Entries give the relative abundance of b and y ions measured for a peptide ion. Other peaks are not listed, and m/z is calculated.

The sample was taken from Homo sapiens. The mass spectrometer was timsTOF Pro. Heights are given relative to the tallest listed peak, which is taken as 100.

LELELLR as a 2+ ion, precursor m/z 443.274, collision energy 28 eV
243.134	100 b2+
401.287	62 y3+
530.330	67 y4+
643.414	88 y5+
772.456	35 y6+

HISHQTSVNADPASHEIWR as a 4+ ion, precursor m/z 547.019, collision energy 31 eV
251.150	19 b2+
302.154	21 b5++
302.166	14 y4++
338.182	10 b3+
352.677	18 b6++
361.198	12 y2+
370.696	21 y5++
396.193	13 b7++
414.212	10 y6++
445.728	16 b8++
449.730	18 y7++
474.282	32 y3+
475.241	29 b4+
498.257	100 y8++
502.749	12 b9++
555.770	18 y9++
591.289	11 y10++
595.781	19 b11++
603.300	22 b5+
603.325	50 y4+
644.307	20 b12++
648.310	10 y11++
679.826	13 b13++
697.844	13 y12++
704.347	10 b6+
740.384	37 y5+
741.360	11 y13++
791.379	9 b7+
791.884	18 y14++
827.416	33 y6+
856.393	19 b16++
890.448	3 b8+
898.453	20 y7+
995.506	27 y8+
1075.528	4 b10+
1110.533	9 y9+
1190.555	6 b11+
1295.613	4 y11+

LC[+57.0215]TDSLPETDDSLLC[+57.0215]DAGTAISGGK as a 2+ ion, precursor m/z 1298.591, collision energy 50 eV
261.156	100 y3+
348.188	61 y4+
461.272	25 y5+
490.197	28 b4+
577.229	39 b5+
690.313	75 b6+
690.378	77 y8+
761.415	64 y9+
787.365	16 b7+
876.442	24 y10+
916.408	76 b8+
1036.473	25 y11+
1132.483	26 b10+
1149.557	20 y12+
1247.510	59 b11+
1262.641	33 y13+
1334.542	32 b12+

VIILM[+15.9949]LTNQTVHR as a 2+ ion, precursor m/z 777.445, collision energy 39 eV
213.160	100 b2+
312.178	30 y2+
326.244	75 b3+
411.246	35 y3+
439.328	26 b4+
512.294	23 y4+
586.363	8 b5+
640.353	23 y5+
699.447	7 b6+
754.395	17 y6+
800.495	13 b7+
855.443	42 y7+
914.538	6 b8+
968.527	44 y8+
1042.597	4 b9+
1115.563	31 y9+
1228.647	6 y10+
1341.731	11 y11+

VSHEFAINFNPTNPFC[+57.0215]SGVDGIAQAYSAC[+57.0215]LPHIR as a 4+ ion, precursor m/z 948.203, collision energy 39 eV
433.737	58 y7++
522.315	58 y4+
523.259	82 b9++
558.785	78 y9++
580.280	41 b10++
600.278	56 b5+
658.332	64 y11++
671.315	64 b6+
679.330	85 b12++
693.851	41 y12++
736.352	23 b13++
750.393	46 y13++
784.399	41 b7+
795.429	10 y6+
858.412	25 b15++
866.466	33 y7+
885.951	25 y16++
898.442	35 b8+
938.428	100 b16++
953.499	61 y8+
957.978	76 y18++
1045.510	28 b9+
1111.528	31 y20++
1116.562	23 y9+
1159.553	21 b10+
1160.054	64 y21++
1187.599	53 y10+
1217.076	36 y22++
1302.103	34 b24++
1315.658	26 y11+
1316.126	74 y24++
1357.654	12 b12+
1568.749	32 b14+

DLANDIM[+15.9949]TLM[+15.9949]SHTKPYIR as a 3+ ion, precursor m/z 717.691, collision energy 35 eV
229.118	81 b2+
288.203	89 y2+
300.155	72 b3+
529.225	100 b5+
548.319	46 y4+
631.340	93 y10++
642.309	81 b6+
681.864	69 y11++
755.381	13 y12++
869.437	93 y14++
914.521	52 y7+
926.458	98 y15++
961.977	78 y16++
1001.553	42 y8+
1148.588	31 y9+

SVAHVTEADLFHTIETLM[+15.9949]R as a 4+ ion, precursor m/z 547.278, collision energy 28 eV
395.204	47 b4+
435.238	35 y3+
440.234	36 y7++
494.272	18 b5+
508.763	67 y8++
536.286	78 y4+
582.298	61 y9++
595.320	100 b6+
638.840	80 y10++
654.323	46 b12++
665.329	51 y5+
696.353	73 y11++
704.846	81 b13++
724.362	73 b7+
731.872	53 y12++
761.388	52 b14++
778.413	83 y6+
795.400	69 b8+
796.393	44 y13++
846.917	58 y14++
879.460	44 y7+
896.451	54 y15++
910.427	23 b9+
1016.519	20 y8+
1163.588	29 y9+